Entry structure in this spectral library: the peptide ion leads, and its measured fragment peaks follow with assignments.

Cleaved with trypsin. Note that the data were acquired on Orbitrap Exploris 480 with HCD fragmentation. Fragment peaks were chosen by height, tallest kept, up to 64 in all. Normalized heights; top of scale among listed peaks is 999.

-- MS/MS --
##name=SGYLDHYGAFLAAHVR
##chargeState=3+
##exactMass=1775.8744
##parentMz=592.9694
| M/Z | INTENSITY | Annotation |
| ----- | ----- | ----- |
| 102.056 | 50 |  |
| 104.053 | 58 |  |
| 110.072 | 85 | immonium H |
| 120.081 | 328 | immonium F |
| 129.103 | 122 |  |
| 136.076 | 228 | immonium Y |
| 141.103 | 52 |  |
| 147.114 | 45 |  |
| 157.134 | 699 |  |
| 157.150 | 49 |  |
| 159.078 | 59 |  |
| 175.120 | 192 | y1 |
| 185.129 | 736 |  |
| 187.072 | 68 |  |
| 199.182 | 69 |  |
| 211.145 | 97 |  |
| 215.141 | 107 |  |
| 243.135 | 139 |  |
| 246.157 | 44 |  |
| 253.095 | 43 |  |
| 256.167 | 537 |  |
| 277.165 | 61 | y5^2 |
| 283.149 | 46 |  |
| 311.142 | 44 |  |
| 314.176 | 63 |  |
| 317.195 | 130 |  |
| 385.208 | 62 |  |
| 411.249 | 58 | y3 |
| 446.239 | 163 |  |
| 482.288 | 170 | y4 |
| 485.246 | 44 |  |
| 553.324 | 361 | y5 |
| 557.812 | 47 |  |
| 559.323 | 291 |  |
| 562.805 | 43 |  |
| 618.340 | 48 |  |
| 618.845 | 71 |  |
| 621.333 | 50 | y11^2 |
| 644.393 | 46 |  |
| 666.414 | 125 | y6 |
| 688.365 | 498 |  |
| 715.420 | 98 |  |
| 727.405 | 52 |  |
| 743.432 | 57 |  |
| 770.408 | 64 |  |
| 783.392 | 45 |  |
| 784.396 | 51 |  |
| 786.488 | 72 |  |
| 791.447 | 65 |  |
| 799.403 | 88 |  |
| 800.396 | 50 |  |
| 805.458 | 58 |  |
| 817.410 | 999 |  |
| 885.525 | 67 |  |
| 930.494 | 490 |  |
| 941.524 | 75 | y9 |
| 958.500 | 46 |  |
| 959.503 | 52 |  |
| 964.417 | 125 | b9 |
| 969.491 | 44 |  |
| 970.512 | 43 |  |
| 1001.531 | 850 |  |
| 1016.565 | 66 |  |
| 1111.499 | 121 | b10 |
Match probability: 99%